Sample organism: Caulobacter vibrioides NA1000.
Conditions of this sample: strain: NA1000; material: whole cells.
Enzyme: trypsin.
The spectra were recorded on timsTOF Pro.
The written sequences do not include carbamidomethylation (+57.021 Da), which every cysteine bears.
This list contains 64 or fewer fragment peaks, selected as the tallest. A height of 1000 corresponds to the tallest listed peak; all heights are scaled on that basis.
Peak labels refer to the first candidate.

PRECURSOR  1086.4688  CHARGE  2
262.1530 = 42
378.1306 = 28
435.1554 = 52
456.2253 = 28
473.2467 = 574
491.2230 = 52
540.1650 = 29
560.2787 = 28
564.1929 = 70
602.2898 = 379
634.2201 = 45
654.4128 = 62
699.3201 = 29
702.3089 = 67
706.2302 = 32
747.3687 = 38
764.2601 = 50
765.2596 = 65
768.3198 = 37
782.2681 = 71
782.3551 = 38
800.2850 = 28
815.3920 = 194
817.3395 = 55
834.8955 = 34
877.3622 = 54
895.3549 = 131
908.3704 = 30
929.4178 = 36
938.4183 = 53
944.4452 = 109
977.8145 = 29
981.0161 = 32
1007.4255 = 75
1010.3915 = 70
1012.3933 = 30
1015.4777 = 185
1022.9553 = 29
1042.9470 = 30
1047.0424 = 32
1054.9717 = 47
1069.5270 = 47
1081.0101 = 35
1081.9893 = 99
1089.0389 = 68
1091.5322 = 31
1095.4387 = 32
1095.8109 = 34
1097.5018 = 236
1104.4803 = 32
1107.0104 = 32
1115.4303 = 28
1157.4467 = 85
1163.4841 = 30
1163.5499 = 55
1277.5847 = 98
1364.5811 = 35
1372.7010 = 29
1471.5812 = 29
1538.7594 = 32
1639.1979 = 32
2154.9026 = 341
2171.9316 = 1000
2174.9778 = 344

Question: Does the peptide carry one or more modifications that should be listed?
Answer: Yes. On the peptide: oxidation on M3.

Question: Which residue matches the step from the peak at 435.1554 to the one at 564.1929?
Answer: Delta = 129.0375; match: glutamate (E) (residue mass 129.0426).

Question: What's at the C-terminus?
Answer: Residue: arginine (R).

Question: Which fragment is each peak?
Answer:
mz,ion
262.1530,y2 +SR
473.2467,y4 +PN
602.2898,y5 +E
815.3920,y7 +NV
944.4452,y8 +E
1015.4777,y9 +A
1277.5847,y11 +DF
1007.4255,y17^2
1042.9470,y18^2 +A
435.1554,b4
564.1929,b5 +E
782.2681,b7 +SM
895.3549,b8 +L
1010.3915,b9 +D
1157.4467,b10 +F
1471.5812,b13 +AEN
456.2253,y4-NH3
764.2601,b7-H2O
2171.9316,prec

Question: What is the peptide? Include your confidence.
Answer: SAM[Oxidation]EESMLDFAENVEPNSR
Probability: 99%
Could also be: none found

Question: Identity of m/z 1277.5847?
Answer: At m/z 1277.5847: y11, corresponding to the last 11 residues (DFAENVEPNSR), charge 1+.

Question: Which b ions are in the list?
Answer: b4, b5, b7, b8, b9, b10 and b13.

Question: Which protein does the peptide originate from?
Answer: 2Fe-2S ferredoxin (fdxB, P37098), residues 65 to 83.

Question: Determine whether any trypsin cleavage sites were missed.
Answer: Missed sites: 0.